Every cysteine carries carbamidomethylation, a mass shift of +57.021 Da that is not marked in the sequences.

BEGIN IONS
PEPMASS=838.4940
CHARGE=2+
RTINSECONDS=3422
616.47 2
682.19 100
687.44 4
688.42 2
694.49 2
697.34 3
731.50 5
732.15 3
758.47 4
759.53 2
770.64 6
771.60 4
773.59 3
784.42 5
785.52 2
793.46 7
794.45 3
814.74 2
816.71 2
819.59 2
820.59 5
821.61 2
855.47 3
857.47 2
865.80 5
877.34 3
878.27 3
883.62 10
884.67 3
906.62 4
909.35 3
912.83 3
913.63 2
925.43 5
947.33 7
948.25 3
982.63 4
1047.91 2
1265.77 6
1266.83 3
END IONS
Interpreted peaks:
682.19  y13 2+
694.49  b6
731.50  y14 2+
770.64  y8
793.46  b7
794.45  b7 M+1
883.62  y9
884.67  y9 M+1
906.62  b8
982.63  y10
1265.77  y12
1266.83  y12 M+1
Leading candidate: VDVPPWVLPTAAVALK
Reliability: probable
Mods: none | Elemental formula: C81H130N18O20 | Theoretical neutral mass: 1674.9709 Da | Precursor error: +1.5 ppm | Backbone bonds with an ion: 6 of 15

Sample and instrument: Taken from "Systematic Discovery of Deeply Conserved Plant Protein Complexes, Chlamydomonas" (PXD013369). Source species: Chlamydomonas reinhardtii. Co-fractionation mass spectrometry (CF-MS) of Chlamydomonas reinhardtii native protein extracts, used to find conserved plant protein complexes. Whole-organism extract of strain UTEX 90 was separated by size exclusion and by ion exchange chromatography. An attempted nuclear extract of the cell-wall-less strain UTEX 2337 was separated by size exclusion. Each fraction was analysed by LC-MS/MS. Experimental condition: run type: fraction series; material: whole cells; fraction: 50. Digestion enzyme: trypsin. Ion dissociation was performed by CID. The fragment scans are low resolution (about ±0.5 m/z).